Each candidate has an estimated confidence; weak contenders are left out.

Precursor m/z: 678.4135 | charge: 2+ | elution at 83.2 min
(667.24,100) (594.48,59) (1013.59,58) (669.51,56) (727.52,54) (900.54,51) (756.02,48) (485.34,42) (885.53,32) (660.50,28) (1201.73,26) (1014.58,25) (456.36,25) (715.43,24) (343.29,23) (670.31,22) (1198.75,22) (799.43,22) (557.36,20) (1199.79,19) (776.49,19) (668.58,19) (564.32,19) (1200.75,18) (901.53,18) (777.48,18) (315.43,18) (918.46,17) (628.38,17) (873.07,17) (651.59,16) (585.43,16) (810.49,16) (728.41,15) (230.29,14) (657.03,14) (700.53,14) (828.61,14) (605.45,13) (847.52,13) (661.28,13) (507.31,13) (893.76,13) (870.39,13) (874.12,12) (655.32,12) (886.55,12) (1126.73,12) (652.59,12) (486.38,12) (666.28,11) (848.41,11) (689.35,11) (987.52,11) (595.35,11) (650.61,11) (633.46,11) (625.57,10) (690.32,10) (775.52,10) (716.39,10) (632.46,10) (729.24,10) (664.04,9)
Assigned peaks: 728.41 -> y7+, 799.43 -> y8+ +A, 900.54 -> y9+ +T, 1013.59 -> y10+ +L, 507.31 -> y10++, 343.29 -> b1+ +(+229.16)-L, 456.36 -> b2+ +L, 557.36 -> b3+ +T, 628.38 -> b4+ +A, 715.43 -> b5+ +S, 828.61 -> b6+ +L, 885.53 -> b7+ +G, 810.49 -> b6-H2O+, 669.51 -> prec-H2O++, 716.39 -> b5+ iso1, 886.55 -> b7+ iso1, 901.53 -> y9+ iso1, 1014.58 -> y10+ iso1
Peptide matches:
  (+229.16)-LLTASLGPQAR (confident)
Chemical formula: C57[13C]4H107N16[15N]O17
Error: -0.8 ppm
Matched intensity: 33%
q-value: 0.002
Source protein: Iron-sulfur cluster assembly 2 homolog, mitochondrial (ISCA2, Q86U28)
Organism: Homo sapiens
Precursor neutral mass: 1354.812 Da
Residues whose order the peaks leave open: P8-R11

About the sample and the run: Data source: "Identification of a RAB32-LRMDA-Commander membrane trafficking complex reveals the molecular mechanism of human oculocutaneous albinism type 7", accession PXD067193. The sample was taken from Homo sapiens. Recorded for this sample: material: GFP-trap pulldown from cultured cells; treatment: GFP-trap pull-down; method: TMT 10plex, high-pH fractionated, SPS-MS3, Proteome Discoverer result file. Protease: trypsin. MS2 fragmentation method: CID. Fragment masses are of low resolution, good to about 0.5 m/z.